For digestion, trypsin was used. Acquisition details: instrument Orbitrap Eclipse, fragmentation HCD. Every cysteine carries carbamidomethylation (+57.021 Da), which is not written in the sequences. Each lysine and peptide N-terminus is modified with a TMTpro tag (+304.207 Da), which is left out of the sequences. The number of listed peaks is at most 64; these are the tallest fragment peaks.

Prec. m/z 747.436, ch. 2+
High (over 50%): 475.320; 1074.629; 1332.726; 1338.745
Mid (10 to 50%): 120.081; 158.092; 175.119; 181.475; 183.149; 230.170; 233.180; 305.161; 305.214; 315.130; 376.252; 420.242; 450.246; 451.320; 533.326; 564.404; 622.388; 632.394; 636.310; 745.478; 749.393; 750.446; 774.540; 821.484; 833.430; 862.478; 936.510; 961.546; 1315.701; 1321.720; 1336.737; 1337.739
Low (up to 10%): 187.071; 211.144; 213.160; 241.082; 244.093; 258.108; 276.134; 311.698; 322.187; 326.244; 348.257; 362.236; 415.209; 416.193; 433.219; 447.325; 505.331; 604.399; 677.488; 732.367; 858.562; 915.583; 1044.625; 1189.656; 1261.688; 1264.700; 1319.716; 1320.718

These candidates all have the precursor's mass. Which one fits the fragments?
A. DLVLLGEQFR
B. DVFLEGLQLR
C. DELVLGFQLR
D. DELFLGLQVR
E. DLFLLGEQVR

Answer A: DLVLLGEQFR. b and y ions matched: 15 for A, 3 for B, 3 for C, 3 for D and 5 for E.

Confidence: 99%
Assigned peaks: 120.08 is immonium F, 158.09 is y1-NH3, 175.12 is y1, 305.16 is y2-NH3, 305.21 is tag ion, 315.13 is internal GEQ, 322.19 is y2, 326.24 is internal LVL, 420.24 is b1, 433.22 is y3-NH3, 450.25 is y3, 505.33 is a2, 533.33 is b2, 604.40 is a3, 632.39 is b3, 636.31 is y5, 732.37 is y6-NH3, 745.48 is b4, 749.39 is y6, 858.56 is b5, 862.48 is y7, 915.58 is b6, 961.55 is y8, 1044.63 is b7, 1074.63 is y9